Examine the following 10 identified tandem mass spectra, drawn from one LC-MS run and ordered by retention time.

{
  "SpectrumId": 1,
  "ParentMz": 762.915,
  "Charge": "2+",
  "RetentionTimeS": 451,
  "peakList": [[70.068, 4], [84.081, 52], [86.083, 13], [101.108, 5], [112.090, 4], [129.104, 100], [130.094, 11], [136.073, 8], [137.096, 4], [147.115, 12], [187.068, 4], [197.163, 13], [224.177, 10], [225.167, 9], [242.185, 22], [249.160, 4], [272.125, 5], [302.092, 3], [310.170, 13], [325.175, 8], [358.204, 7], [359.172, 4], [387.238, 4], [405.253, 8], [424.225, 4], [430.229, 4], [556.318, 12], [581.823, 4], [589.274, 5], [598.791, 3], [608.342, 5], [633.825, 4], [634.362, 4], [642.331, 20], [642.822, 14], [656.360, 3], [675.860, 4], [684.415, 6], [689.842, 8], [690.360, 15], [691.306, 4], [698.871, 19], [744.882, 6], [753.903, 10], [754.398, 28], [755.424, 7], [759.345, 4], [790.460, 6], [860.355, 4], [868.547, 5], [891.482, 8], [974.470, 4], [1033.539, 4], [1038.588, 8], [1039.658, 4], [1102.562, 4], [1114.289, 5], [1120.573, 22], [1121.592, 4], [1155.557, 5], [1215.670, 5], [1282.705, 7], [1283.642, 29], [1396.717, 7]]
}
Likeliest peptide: KLYSNERPLNYK
Estimated probability: 0.99
Matched intensity: 73%
Bond coverage: 9 of 11
Protein: Multiple inositol polyphosphate phosphatase 1 (100578307, A0A7M7G9X0)
Residues whose order the peaks leave open: N5-E6, P8-L9
What each peak is:
m/z 70.07: P immonium
m/z 84.08: K-NH3 immonium
m/z 101.11: a1
m/z 112.09: R-NH3 immonium
m/z 129.10: y1-H2O
m/z 136.07: Y immonium
m/z 147.12: y1
m/z 224.18: b2-H2O
m/z 225.17: b2-NH3
m/z 242.19: b2
m/z 310.17: y2
m/z 359.17: b6-H2O 2+
m/z 387.24: b3-H2O
m/z 405.25: b3
m/z 424.23: y3
m/z 608.34: b10 2+
m/z 633.83: y10-NH3 2+
m/z 634.36: y5
m/z 642.33: y10 2+
m/z 642.82: y10 2+ isotope
m/z 689.84: b11 2+
m/z 690.36: y11-NH3 2+
m/z 698.87: y11 2+
m/z 753.90: p-H2O 2+
m/z 754.40: p-NH3 2+
m/z 790.46: y6
m/z 891.48: b7
m/z 1033.54: y8
m/z 1102.56: y9-H2O
m/z 1120.57: y9
m/z 1121.59: y9 isotope
m/z 1215.67: b10
m/z 1283.64: y10
m/z 1396.72: y11

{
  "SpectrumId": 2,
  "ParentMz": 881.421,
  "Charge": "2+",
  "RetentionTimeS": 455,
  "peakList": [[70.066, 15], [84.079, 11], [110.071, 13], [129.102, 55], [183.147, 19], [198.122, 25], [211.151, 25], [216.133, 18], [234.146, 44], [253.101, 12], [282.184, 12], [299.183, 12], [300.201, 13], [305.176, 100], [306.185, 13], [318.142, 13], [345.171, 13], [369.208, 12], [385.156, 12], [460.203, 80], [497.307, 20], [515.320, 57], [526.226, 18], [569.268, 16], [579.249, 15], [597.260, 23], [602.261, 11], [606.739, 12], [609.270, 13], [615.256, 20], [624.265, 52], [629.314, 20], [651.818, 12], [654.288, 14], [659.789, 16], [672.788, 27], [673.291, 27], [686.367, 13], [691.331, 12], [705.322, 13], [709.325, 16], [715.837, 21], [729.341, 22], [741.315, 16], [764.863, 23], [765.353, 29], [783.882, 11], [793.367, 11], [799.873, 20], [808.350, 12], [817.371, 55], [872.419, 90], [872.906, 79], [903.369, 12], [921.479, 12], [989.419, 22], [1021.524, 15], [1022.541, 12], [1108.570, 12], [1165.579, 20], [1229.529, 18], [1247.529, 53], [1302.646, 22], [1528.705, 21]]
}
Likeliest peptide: KSEDHGSTFSGNPLASK
Estimated probability: 0.99
Matched intensity: 81%
Bond coverage: 14 of 16
Protein: Ornithine aminotransferase, mitochondrial (410582, A0A7M7IW91)
Residues whose order the peaks leave open: T8-F9, G11-N12
What each peak is:
m/z 70.07: P immonium
m/z 84.08: K-NH3 immonium
m/z 110.07: H immonium
m/z 129.10: y1-H2O
m/z 198.12: b2-H2O
m/z 216.13: b2
m/z 234.15: y2
m/z 282.18: internal-PLA
m/z 305.18: y3
m/z 306.19: y3 isotope
m/z 345.17: b3
m/z 369.21: internal-PLAS
m/z 460.20: b4
m/z 497.31: y5-H2O
m/z 515.32: y5
m/z 569.27: a5
m/z 579.25: b5-H2O
m/z 597.26: b5
m/z 615.26: b12-H2O 2+
m/z 624.27: b12 2+
m/z 651.82: y13 2+
m/z 654.29: b6
m/z 672.79: b13 2+
m/z 673.29: b13 2+ isotope
m/z 686.37: y7
m/z 709.33: y14 2+
m/z 729.34: b14 2+
m/z 741.32: b7
m/z 764.86: b15 2+
m/z 765.35: y15-NH3 2+
m/z 799.87: b16-NH3 2+
m/z 808.35: b16 2+
m/z 817.37: y16 2+
m/z 872.42: p-H2O 2+
m/z 872.91: p-NH3 2+
m/z 989.42: b9
m/z 1021.52: y10
m/z 1022.54: y10 isotope
m/z 1108.57: y11
m/z 1165.58: y12
m/z 1229.53: b12-H2O
m/z 1247.53: b12
m/z 1302.65: y13
m/z 1528.71: b15

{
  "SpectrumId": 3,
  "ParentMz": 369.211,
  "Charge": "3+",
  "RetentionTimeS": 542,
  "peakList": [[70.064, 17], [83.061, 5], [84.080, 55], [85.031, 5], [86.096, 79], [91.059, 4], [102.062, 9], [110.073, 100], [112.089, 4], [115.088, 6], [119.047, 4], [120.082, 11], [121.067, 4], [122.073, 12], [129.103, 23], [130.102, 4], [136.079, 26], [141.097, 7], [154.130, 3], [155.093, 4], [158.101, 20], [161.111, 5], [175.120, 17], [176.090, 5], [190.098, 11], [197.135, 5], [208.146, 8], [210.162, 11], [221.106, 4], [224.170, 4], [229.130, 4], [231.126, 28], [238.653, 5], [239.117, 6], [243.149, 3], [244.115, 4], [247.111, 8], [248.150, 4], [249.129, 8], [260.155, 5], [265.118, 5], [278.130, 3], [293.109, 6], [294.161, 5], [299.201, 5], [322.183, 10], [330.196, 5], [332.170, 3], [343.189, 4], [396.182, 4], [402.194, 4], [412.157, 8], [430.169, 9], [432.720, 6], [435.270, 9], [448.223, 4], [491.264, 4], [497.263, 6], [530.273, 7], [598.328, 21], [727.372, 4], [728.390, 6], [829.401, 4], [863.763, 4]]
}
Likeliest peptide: LKHEYLFR
Estimated probability: 0.95
Matched intensity: 54%
Bond coverage: 6 of 7
Protein: Multiple inositol polyphosphate phosphatase 1 (LOC724619, A0A7M7MSW0)
Residues whose order the peaks leave open: L1-K2
What each peak is:
m/z 84.08: K-NH3 immonium
m/z 86.10: L/I immonium
m/z 110.07: H immonium
m/z 112.09: R-NH3 immonium
m/z 120.08: F immonium
m/z 136.08: Y immonium
m/z 175.12: y1
m/z 224.17: b2-H2O
m/z 265.12: internal-EY-CO
m/z 293.11: internal-EY
m/z 322.18: y2
m/z 412.16: internal-HEY-H2O
m/z 430.17: internal-HEY
m/z 432.72: y6 2+
m/z 435.27: y3
m/z 491.26: b4-NH3
m/z 598.33: y4
m/z 727.37: y5

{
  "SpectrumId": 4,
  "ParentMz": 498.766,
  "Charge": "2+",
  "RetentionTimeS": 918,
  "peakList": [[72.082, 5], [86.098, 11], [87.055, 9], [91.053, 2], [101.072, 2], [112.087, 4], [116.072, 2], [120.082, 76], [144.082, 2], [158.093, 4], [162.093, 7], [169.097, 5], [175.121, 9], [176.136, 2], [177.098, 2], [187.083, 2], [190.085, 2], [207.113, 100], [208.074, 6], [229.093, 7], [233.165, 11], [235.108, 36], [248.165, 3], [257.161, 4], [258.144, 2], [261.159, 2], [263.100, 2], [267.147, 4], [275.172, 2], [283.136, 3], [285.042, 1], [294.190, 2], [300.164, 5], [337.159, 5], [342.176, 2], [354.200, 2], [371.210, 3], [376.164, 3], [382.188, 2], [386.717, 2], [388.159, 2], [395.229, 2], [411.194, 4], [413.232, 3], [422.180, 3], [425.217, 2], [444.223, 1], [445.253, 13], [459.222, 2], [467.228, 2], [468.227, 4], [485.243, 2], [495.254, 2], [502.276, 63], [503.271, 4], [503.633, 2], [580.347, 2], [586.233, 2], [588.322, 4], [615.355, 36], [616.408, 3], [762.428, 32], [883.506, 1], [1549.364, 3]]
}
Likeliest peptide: SFFIGGNVR
Estimated probability: 0.99
Matched intensity: 79%
Bond coverage: 5 of 8
Protein: Uncharacterized protein LOC409180 isoform X1 (LOC409180, A0A7M7IMH5)
Residues whose order the peaks leave open: S1-F2, G6-V8
What each peak is:
m/z 72.08: V immonium
m/z 86.10: L/I immonium
m/z 87.06: N immonium
m/z 112.09: R-NH3 immonium
m/z 120.08: F immonium
m/z 158.09: y1-NH3
m/z 175.12: y1
m/z 207.11: a2
m/z 229.09: internal-GGN
m/z 233.17: internal-FI-CO
m/z 235.11: b2
m/z 257.16: y2-NH3
m/z 261.16: internal-FI
m/z 342.18: internal-IGGN
m/z 371.21: y3-NH3
m/z 445.25: y4
m/z 485.24: y5-NH3
m/z 495.25: b4
m/z 502.28: y5
m/z 503.27: y5 isotope
m/z 615.36: y6
m/z 762.43: y7

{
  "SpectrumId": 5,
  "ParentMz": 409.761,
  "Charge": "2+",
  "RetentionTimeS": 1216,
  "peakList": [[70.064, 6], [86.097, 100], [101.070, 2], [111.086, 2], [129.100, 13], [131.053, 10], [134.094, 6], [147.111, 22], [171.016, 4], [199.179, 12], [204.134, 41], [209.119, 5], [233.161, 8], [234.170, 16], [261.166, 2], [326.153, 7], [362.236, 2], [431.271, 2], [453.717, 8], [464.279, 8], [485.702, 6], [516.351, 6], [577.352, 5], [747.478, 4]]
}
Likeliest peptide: AGLLFIGK
Estimated probability: 0.99
Matched intensity: 66%
Bond coverage: 5 of 7
Protein: Phosphotransferase (LOC551005, A0A7M7LLV0)
Residues whose order the peaks leave open: G2-L3, F5-I6
What each peak is:
m/z 86.10: L/I immonium
m/z 101.07: a2
m/z 129.10: y1-H2O
m/z 147.11: y1
m/z 204.13: y2
m/z 464.28: y4
m/z 577.35: y5
m/z 747.48: y7

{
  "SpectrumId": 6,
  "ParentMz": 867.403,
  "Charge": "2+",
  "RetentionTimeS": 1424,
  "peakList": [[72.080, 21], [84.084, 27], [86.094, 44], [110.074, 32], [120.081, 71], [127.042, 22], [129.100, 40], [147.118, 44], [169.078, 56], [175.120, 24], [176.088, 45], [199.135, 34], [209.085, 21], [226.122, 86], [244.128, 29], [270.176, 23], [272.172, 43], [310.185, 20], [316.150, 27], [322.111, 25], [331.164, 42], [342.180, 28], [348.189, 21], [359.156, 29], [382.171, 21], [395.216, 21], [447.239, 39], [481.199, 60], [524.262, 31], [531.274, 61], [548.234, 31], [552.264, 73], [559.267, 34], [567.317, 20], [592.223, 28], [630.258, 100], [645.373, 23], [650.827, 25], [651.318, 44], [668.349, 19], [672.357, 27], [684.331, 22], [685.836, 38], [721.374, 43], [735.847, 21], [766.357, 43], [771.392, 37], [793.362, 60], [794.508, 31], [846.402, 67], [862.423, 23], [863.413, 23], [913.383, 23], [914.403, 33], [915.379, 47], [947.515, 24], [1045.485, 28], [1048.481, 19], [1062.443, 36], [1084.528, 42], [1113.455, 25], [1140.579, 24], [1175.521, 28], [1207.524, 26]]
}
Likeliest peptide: DKSDLIFGVEHEVDM
Estimated probability: 0.99
Matched intensity: 33%
Bond coverage: 7 of 14
Protein: Pyruvate kinase (LOC552007, A0A7M7LRZ9)
Residues whose order the peaks leave open: D1-K2, D4-L5, G8-E10, H11-E12, V13-M15
What each peak is:
m/z 72.08: V immonium
m/z 86.09: L/I immonium
m/z 120.08: F immonium
m/z 226.12: b2-H2O
m/z 244.13: b2
m/z 316.15: internal-SDL
m/z 331.16: b3
m/z 481.20: internal-HEVD
m/z 531.27: a5
m/z 559.27: b5
m/z 630.26: y5
m/z 672.36: b6
m/z 685.84: b12 2+
m/z 915.38: y8
m/z 1062.44: y9
m/z 1175.52: y10

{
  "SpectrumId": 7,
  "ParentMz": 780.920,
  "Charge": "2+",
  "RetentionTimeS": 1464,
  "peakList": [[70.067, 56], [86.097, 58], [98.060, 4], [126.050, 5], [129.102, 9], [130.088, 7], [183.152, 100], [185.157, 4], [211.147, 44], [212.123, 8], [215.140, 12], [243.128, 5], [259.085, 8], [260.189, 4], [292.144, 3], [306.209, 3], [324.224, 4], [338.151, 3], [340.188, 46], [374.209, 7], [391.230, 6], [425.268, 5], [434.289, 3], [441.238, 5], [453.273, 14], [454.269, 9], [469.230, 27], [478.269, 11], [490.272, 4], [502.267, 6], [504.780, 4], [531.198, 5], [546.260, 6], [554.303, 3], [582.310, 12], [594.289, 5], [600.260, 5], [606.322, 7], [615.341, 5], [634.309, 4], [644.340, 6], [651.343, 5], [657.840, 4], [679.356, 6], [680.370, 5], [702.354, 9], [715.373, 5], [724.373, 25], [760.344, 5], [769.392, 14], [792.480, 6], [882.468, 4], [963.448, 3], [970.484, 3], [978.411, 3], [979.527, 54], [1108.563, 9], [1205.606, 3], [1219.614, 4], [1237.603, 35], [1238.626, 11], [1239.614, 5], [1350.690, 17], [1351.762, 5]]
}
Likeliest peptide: LPIEEPLYQSMLK
Estimated probability: 0.99
Matched intensity: 84%
Bond coverage: 11 of 12
Protein: Uncharacterized protein LOC551661 (LOC551661, A0A7M7R7T4)
Residues whose order the peaks leave open: L12-K13
What each peak is:
m/z 70.07: P immonium
m/z 86.10: L/I immonium
m/z 129.10: y1-H2O
m/z 130.09: y1-NH3
m/z 183.15: a2
m/z 211.15: b2
m/z 215.14: internal-IE-CO
m/z 243.13: internal-IE
m/z 260.19: y2
m/z 306.21: b3-H2O
m/z 324.22: b3
m/z 340.19: internal-PIE
m/z 374.21: y3-NH3
m/z 391.23: y3
m/z 425.27: a4
m/z 453.27: b4
m/z 454.27: b4 isotope
m/z 469.23: internal-PIEE
m/z 478.27: y4
m/z 490.27: y8 2+
m/z 502.27: internal-PLYQ
m/z 546.26: y9-NH3 2+
m/z 582.31: b5
m/z 606.32: y5
m/z 679.36: b6
m/z 680.37: b6 isotope
m/z 715.37: y12-H2O 2+
m/z 724.37: y12 2+
m/z 769.39: y6
m/z 882.47: y7
m/z 979.53: y8
m/z 1108.56: y9
m/z 1219.61: y10-H2O
m/z 1237.60: y10
m/z 1238.63: y10 isotope
m/z 1239.61: y10 2nd isotope
m/z 1350.69: y11

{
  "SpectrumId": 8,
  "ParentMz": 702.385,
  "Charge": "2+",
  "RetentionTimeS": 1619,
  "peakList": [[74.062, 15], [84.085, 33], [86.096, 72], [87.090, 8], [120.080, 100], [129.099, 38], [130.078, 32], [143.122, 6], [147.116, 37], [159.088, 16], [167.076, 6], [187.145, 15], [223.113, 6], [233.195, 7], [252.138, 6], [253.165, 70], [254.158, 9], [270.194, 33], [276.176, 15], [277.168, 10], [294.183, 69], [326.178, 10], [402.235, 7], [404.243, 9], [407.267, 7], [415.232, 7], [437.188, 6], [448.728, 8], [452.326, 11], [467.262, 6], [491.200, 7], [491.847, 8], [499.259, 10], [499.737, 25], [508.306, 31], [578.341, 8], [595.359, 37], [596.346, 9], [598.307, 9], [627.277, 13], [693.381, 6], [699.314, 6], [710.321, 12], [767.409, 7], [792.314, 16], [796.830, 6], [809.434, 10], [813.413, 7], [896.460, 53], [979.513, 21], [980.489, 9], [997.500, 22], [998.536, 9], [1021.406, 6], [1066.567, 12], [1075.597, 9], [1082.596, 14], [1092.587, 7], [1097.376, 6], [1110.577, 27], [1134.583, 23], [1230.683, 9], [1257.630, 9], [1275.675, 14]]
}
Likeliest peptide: LRPLDWDTLFK
Estimated probability: 0.99
Matched intensity: 66%
Bond coverage: 6 of 10
Protein: Pyruvate dehydrogenase E1 component subunit beta (LOC412522, A0A7M7RBA3)
Residues whose order the peaks leave open: L1-R2, P3-D5, W6-D7
What each peak is:
m/z 74.06: T immonium
m/z 86.10: L/I immonium
m/z 120.08: F immonium
m/z 129.10: y1-H2O
m/z 147.12: y1
m/z 253.17: b2-NH3
m/z 254.16: internal-RP
m/z 270.19: b2
m/z 294.18: y2
m/z 407.27: y3
m/z 448.73: b7 2+
m/z 499.26: b8 2+
m/z 508.31: y4
m/z 578.34: b5-NH3
m/z 595.36: b5
m/z 627.28: internal-PLDWD
m/z 693.38: p-H2O 2+
m/z 809.43: y6
m/z 896.46: b7
m/z 979.51: b8-H2O
m/z 980.49: b8-NH3
m/z 997.50: b8
m/z 1082.60: a9
m/z 1092.59: b9-H2O
m/z 1110.58: b9
m/z 1134.58: y9
m/z 1257.63: b10

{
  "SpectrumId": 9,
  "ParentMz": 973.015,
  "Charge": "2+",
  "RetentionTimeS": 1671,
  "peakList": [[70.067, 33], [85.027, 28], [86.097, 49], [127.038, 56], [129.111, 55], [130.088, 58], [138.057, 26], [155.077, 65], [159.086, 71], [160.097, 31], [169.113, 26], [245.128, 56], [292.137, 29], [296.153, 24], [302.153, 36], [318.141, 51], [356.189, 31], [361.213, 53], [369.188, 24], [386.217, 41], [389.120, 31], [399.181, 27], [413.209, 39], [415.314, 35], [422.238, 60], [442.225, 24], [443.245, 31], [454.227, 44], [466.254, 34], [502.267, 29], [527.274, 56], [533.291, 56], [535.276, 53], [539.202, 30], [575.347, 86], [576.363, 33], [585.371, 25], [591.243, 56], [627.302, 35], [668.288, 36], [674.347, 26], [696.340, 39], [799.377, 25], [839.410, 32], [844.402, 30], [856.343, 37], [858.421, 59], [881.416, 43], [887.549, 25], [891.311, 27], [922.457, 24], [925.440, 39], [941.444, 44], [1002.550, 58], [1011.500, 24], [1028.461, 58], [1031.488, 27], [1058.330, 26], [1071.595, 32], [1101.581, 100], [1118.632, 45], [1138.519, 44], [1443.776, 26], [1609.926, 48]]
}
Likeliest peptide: STELAENVVDAGAIPFLAK
Estimated probability: 0.90
Matched intensity: 23%
Bond coverage: 6 of 18
Protein: Sperm-associated antigen 6 isoform X1 (411495, A0A7M7R5I7)
Residues whose order the peaks leave open: S1-E3, L4-A5, E6-V8, A11-I14, P15-K19
What each peak is:
m/z 70.07: P immonium
m/z 86.10: L/I immonium
m/z 130.09: y1-NH3
m/z 318.14: b3
m/z 413.21: b4-H2O
m/z 442.23: internal-ENVV
m/z 502.27: b5
m/z 575.35: y5
m/z 844.40: b8
m/z 887.55: y9
m/z 925.44: b9-H2O
m/z 1002.55: y10
m/z 1443.78: y14
m/z 1609.93: y16-H2O

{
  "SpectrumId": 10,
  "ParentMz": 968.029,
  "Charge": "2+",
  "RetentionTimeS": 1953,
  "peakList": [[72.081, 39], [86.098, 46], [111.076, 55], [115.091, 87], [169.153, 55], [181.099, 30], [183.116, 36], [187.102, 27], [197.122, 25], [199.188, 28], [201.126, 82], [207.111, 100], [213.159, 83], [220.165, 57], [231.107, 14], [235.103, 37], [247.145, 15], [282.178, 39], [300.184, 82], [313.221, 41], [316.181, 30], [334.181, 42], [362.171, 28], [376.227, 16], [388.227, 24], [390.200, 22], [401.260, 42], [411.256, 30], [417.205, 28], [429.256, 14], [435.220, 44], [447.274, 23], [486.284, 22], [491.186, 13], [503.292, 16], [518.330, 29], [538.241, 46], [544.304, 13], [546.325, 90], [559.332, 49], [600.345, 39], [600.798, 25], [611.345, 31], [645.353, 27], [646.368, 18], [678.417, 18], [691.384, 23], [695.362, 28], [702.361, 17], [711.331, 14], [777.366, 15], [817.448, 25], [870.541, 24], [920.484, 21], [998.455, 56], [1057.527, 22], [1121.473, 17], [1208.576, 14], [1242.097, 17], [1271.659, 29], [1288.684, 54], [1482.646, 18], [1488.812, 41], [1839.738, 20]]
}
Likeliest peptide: LVSFVTPVLYDTPIWGK
Estimated probability: 0.99
Matched intensity: 36%
Bond coverage: 8 of 16
Protein: Neutral ceramidase (LOC409628, A0A7M7GRB8)
Residues whose order the peaks leave open: L1-V2, P7-T12, W15-K17
What each peak is:
m/z 72.08: V immonium
m/z 86.10: L/I immonium
m/z 187.10: y2-NH3
m/z 213.16: b2
m/z 282.18: b3-H2O
m/z 300.18: b3
m/z 390.20: y3
m/z 411.26: internal-TPVL
m/z 429.26: b4-H2O
m/z 435.22: internal-SFVT
m/z 447.27: b4
m/z 486.28: y4-NH3
m/z 503.29: y4
m/z 518.33: a5
m/z 546.33: b5
m/z 600.35: y5
m/z 695.36: y12 2+
m/z 1271.66: y11-NH3
m/z 1288.68: y11
m/z 1488.81: y13

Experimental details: The sample under study is from Apis mellifera. The sample: material: sperm; time: adult male, 2-3 weeks after emergence; method: MudPIT, strong cation exchange then C18, Agilent QTOF. Digestion protease: trypsin.